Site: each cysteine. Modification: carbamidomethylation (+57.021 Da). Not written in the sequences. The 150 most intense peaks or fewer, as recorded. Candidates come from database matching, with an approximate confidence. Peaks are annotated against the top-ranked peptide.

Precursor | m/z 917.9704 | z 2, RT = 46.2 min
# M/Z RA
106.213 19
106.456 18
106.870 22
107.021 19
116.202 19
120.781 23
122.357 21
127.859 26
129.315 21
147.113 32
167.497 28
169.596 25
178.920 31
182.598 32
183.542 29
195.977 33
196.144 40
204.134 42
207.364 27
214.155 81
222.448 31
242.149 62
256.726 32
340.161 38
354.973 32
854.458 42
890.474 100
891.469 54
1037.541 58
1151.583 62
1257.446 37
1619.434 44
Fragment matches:
- 890.474: y8
- 214.155: a2
- 242.149: b2
- 1151.583: y10
- 1037.541: y9
- 204.134: y2
- 340.161: PNQ internal
- 147.113: y1
Peptide matches:
1) QIAEELNFPNQSFLGK (probable)
Elemental formula: C83H127N21O26
Theoretical neutral mass: 1833.9261 Da
Share of listed intensity explained: 40%
Bond coverage: 6 of 15
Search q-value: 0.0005
Precursor neutral mass: 1833.926 Da

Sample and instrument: Sample: Prevotella intermedia ATCC 25611 = DSM 20706. Conditions of this sample: strain: ATCC 25611; medium: brain-heart infusion and tryptic soy broth with hemin, vitamin K and cysteine; time: 24 h growth. Proteolytic enzyme: trypsin. Instrument of acquisition: Orbitrap Fusion Lumos.